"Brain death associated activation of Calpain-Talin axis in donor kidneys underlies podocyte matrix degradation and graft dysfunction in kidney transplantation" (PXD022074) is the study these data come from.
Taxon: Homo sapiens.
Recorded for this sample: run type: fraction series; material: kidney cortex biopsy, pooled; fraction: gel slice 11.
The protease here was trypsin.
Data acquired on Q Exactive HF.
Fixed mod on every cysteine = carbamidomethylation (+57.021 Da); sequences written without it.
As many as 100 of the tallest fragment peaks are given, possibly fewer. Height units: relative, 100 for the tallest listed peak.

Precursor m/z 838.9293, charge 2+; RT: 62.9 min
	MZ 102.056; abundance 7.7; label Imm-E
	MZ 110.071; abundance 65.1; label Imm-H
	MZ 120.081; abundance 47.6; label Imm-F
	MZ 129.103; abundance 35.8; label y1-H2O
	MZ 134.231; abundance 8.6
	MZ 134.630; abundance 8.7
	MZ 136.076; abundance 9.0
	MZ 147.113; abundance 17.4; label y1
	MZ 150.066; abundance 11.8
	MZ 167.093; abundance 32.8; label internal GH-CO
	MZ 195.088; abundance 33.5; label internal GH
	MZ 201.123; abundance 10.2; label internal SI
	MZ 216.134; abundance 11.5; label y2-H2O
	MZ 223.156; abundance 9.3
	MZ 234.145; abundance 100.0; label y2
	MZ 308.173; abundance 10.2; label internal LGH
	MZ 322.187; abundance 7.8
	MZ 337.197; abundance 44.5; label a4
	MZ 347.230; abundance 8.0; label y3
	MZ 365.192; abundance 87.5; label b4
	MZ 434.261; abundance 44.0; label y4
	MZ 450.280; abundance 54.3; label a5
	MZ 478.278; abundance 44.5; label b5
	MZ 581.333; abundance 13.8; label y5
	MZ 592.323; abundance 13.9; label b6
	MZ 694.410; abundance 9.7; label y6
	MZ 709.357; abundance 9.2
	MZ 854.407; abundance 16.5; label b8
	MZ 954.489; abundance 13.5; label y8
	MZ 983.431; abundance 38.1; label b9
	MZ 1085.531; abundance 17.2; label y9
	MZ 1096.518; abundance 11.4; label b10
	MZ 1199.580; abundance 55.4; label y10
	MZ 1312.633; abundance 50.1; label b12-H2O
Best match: GLGHINMMELFSISK (prob. 99%)
PTMs: none | Formula: C74H121N19O21S2 | Precursor error: +0.9 ppm | Share of listed intensity explained: 93% | Backbone bonds with an ion: 11 of 14 | Source protein: Phosphoenolpyruvate carboxykinase, cytosolic [GTP] (PCK1, P35558) | Organism: Homo sapiens | Precursor neutral mass: 1675.844 Da | Stretches of unproven order: G1-H4